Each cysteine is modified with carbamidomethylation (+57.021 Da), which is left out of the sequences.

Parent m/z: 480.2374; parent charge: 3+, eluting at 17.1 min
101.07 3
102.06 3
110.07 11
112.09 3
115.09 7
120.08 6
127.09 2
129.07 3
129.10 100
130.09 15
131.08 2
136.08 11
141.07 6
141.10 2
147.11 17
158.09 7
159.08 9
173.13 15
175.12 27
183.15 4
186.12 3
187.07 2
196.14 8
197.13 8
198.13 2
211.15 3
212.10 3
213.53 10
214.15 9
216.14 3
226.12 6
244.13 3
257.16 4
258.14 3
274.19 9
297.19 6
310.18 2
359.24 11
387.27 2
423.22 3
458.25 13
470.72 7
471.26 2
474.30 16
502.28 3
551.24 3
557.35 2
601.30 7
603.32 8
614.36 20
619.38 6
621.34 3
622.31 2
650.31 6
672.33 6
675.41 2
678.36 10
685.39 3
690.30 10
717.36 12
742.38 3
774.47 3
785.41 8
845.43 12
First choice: SKSASNDAGM[+15.9949]SIVR
Match probability: 98%
Next best: none found
Modifications: oxidation on M10
Chemical formula: C56H99N19O23S
Precursor error: +1.5 ppm
Bonds covered: 8 of 13
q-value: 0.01
Order not fixed by the main ion series: S1-K2, S3-D7
Annotated peaks: y1 175.12, y2 274.19, y3 387.27, y4 474.30, y5 621.34, y6 678.36, b2 216.14, b7 690.30, y1-NH3 158.09, y2-NH3 257.16, y6-CH4SO 614.36, b2-H2O 198.13, imm(R-NH3) 112.09

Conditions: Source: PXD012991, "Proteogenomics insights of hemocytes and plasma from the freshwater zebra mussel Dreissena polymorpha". The sample was obtained from Dreissena polymorpha. Cleaved with trypsin. Tandem mass spectra were obtained on Q Exactive.